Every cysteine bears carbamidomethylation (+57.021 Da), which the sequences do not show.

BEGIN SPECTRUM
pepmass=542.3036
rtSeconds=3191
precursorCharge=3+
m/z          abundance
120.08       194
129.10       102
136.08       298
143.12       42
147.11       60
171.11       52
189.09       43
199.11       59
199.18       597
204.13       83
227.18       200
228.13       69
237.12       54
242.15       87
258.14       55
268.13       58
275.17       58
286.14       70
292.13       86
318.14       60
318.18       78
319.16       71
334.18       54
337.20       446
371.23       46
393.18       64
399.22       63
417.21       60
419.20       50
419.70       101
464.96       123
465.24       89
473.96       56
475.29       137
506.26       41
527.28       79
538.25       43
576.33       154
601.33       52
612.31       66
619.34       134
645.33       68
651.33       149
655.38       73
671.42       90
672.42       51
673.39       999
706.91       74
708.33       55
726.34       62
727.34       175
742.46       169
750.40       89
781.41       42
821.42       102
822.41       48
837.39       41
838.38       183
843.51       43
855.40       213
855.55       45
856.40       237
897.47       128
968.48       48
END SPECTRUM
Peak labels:
y1 147.11
y2 275.17
y4 475.29
y5 576.33
y6 673.39
y6(2+) 337.20
b2 227.18
b5 619.34
y1-H2O 129.10
y2-NH3 258.14
y3-NH3 371.23
y6-H2O 655.38
b5-H2O 601.33
b7-H2O 821.42
b7-NH3 822.41
a2 199.18
internal-GI-CO 143.12
internal-GI 171.11
internal-TS 189.09
internal-PT 199.11
internal-LQ 242.15
internal-PTS-H2O 268.13
internal-PTS 286.14
internal-YQ 292.13
internal-YGI 334.18
internal-TYQ 393.18
internal-IPTS 399.22
internal-LTYQ 506.26
internal-PTSLQ 527.28
Imm-Y 136.08
Suggested sequence: ILTYQYGIPTSLQK (99%)
Theoretical neutral mass: 1623.8872 Da
Matched intensity: 58%
From protein: Trehalase (TREH, O43280)
Location: 444-457
Protein's organism: Homo sapiens
Order not fixed by the main ion series: T3-Q5, Y6-I8, S11-L12

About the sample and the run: Sample origin: Homo sapiens. The peptides come from proteins digested with trypsin. Fragmentation was done with HCD.